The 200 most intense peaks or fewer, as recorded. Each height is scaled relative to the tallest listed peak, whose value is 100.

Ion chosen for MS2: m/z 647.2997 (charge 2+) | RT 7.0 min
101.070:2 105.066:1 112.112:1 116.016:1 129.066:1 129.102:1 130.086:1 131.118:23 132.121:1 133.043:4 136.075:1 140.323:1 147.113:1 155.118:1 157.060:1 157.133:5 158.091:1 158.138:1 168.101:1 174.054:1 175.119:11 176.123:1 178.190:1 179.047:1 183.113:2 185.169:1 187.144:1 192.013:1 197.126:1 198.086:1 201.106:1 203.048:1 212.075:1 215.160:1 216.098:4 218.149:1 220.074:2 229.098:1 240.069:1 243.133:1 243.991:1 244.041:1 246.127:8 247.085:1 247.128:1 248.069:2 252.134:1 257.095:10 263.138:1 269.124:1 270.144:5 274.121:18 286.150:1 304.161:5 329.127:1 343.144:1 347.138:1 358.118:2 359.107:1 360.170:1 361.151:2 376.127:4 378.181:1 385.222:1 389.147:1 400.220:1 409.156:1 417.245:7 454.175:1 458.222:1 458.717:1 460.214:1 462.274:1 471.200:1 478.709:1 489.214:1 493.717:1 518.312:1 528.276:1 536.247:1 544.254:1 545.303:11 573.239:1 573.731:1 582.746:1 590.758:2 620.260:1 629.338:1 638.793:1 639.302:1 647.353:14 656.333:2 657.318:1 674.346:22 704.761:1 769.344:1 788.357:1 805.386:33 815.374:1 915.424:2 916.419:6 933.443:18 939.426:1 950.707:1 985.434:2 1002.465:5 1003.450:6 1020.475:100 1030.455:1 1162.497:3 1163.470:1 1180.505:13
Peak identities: y1 +R at 175.119; y2 +E at 304.161; y3 +L at 417.245; y4 +Q at 545.303; y5 +E at 674.346; y6 +M at 805.386; y7 +Q at 933.443; y8 +S at 1020.475; y9 +C[Carbamidomethyl] at 1180.505; y9++ at 590.758; b2 +LC[Carbamidomethyl] at 274.121; b3 +S at 361.151; b4 +Q at 489.214; y1-NH3 at 158.091; y2-H2O at 286.150; y3-NH3 at 400.220; y4-NH3 at 528.276; y5-H2O at 656.333; y5-NH3 at 657.318; y6-NH3 at 788.357; y7-NH3 at 916.419; y7-H2O++ at 458.222; y7-NH3++ at 458.717; y8-H2O at 1002.465; y8-NH3 at 1003.450; y9-H2O at 1162.497; y9-NH3 at 1163.470; b3-H2O at 343.144; b4-H2O at 471.200; a2 at 246.127; int SQ-H2O at 198.086; int SQ at 216.098; int C[Carbamidomethyl]S-CO at 220.074; int LE at 243.133; int C[Carbamidomethyl]S at 248.069; int SQM-H2O at 329.127; int SQM at 347.138; int C[Carbamidomethyl]SQ-H2O at 358.118; int C[Carbamidomethyl]SQ at 376.127; int QME at 389.147; immonium Q at 101.070; immonium C(cam) at 133.043; y1 13C at 176.123; a2 13C at 247.128
Hits: {"LC[Carbamidomethyl]SQMEQLER": "99%"}
Modified residues: carbamidomethylation on C2; Order not fixed by the main ion series: none

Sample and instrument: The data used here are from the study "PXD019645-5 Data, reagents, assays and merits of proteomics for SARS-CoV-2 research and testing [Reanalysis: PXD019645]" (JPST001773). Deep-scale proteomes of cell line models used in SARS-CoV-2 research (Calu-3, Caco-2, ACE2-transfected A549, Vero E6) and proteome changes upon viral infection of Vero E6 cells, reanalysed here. Enzymatic digestion was performed using trypsin. Acquisition instrument: Orbitrap Fusion Lumos.